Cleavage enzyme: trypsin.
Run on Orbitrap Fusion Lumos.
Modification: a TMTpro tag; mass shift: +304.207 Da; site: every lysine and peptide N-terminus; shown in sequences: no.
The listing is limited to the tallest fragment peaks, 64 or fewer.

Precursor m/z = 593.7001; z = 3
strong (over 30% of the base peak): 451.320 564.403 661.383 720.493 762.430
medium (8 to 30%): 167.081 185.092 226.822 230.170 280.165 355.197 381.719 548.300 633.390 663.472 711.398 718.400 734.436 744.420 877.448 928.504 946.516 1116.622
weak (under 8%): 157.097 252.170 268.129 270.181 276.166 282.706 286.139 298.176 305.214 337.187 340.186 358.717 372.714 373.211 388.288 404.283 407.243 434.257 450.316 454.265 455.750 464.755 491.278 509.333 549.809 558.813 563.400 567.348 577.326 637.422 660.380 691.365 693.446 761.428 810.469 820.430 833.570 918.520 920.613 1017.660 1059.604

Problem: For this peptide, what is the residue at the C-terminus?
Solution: Lysine, K.

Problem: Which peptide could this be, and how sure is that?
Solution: EGGLTPSLGVLK
Estimated confidence: high

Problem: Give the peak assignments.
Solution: internal-GV = 157.097 | internal-PS-H2O = 167.081 | internal-PS = 185.092 | internal-TPS-H2O = 268.129 | internal-LGV = 270.181 | internal-PSL-H2O = 280.165 | y_2++ = 282.706 | internal-TPS = 286.139 | internal-PSL = 298.176 | cleaved tag = 305.214 | internal-PSLG = 355.197 | b_1 = 434.257 | y_1 = 451.320 | internal-PSLGV = 454.265 | b_2 = 491.278 | y_7++ = 509.333 | b_3 = 548.300 | y_2 = 564.403 | internal-PSLGVL = 567.348 | a_4 = 633.390 | b_4 = 661.383 | y_3 = 663.472 | y_4 = 720.493 | a_5 = 734.436 | b_5-H2O = 744.420 | b_5 = 762.430 | y_5 = 833.570 | a_7 = 918.520 | y_6 = 920.613 | b_7-H2O = 928.504 | b_7 = 946.516 | y_7 = 1017.660 | b_8 = 1059.604 | b_9 = 1116.622

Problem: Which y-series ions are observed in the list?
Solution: y1, y2, y3, y4, y5, y6 and y7.

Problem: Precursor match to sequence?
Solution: The calculated m/z is 593.7006, so the error is -0.8 ppm.

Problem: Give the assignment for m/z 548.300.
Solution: The ion b_3 gives the peak at m/z 548.300; it corresponds to the first 3 residues (EGG), charge 1+.